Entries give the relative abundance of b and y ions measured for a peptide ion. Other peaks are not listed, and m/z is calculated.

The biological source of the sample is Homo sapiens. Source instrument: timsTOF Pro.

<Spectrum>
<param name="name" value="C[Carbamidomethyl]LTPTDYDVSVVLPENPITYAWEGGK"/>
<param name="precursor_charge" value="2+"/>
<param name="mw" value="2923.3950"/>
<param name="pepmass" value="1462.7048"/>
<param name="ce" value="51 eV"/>
<mz_array>573.270 647.315 688.297 911.426 1065.456 1121.563 1235.605 1461.701 1463.709</mz_array>
<intensity_array>541 259 118 1000 118 565 647 376 965</intensity_array>
<ann>"b5" "y6" "b6" "y8" "b9" "y10" "y11" "y13" "b13"</ann>
</Spectrum>

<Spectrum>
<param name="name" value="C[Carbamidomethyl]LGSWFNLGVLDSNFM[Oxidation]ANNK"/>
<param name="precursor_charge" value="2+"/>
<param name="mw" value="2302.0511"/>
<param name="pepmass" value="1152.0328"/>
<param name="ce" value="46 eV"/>
<mz_array>274.122 331.143 375.199 418.175 446.236 593.271 604.255 740.340 751.323 854.383 865.366 941.415 978.450 1035.472 1056.442 1134.540 1169.526 1247.624 1325.615 1438.699 1552.742</mz_array>
<intensity_array>854 531 469 448 1000 854 417 562 552 365 458 323 531 219 104 365 323 292 615 115 240</intensity_array>
<ann>"b2" "b3" "y3" "b4" "y4" "y5" "b5" "y6" "b6" "y7" "b7" "y8" "b8" "b9" "y9" "b10" "y10" "b11" "y12" "y13" "y14"</ann>
</Spectrum>

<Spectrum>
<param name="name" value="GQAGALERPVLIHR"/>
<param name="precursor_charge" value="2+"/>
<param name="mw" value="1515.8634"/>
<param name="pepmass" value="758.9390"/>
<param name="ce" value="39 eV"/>
<mz_array>257.124 312.178 385.183 425.262 734.467 783.411 890.568 1019.611 1331.791 1342.759</mz_array>
<intensity_array>1000 610 143 935 559 610 468 403 312 130</intensity_array>
<ann>"b3" "y2" "b5" "y3" "y6" "b8" "y7" "y8" "y12" "b13"</ann>
</Spectrum>

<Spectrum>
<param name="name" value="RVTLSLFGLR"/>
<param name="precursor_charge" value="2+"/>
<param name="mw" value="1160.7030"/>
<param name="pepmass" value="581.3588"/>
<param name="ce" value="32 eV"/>
<mz_array>288.203 345.224 492.293 557.341 605.377 670.425 692.409 805.493 817.493 874.515 906.541 987.599 1005.609</mz_array>
<intensity_array>204 398 505 427 272 641 1000 252 359 767 107 233 495</intensity_array>
<ann>"y2" "y3" "y4" "b5" "y5" "b6" "y6" "y7" "b7" "b8" "y8" "b9" "y9"</ann>
</Spectrum>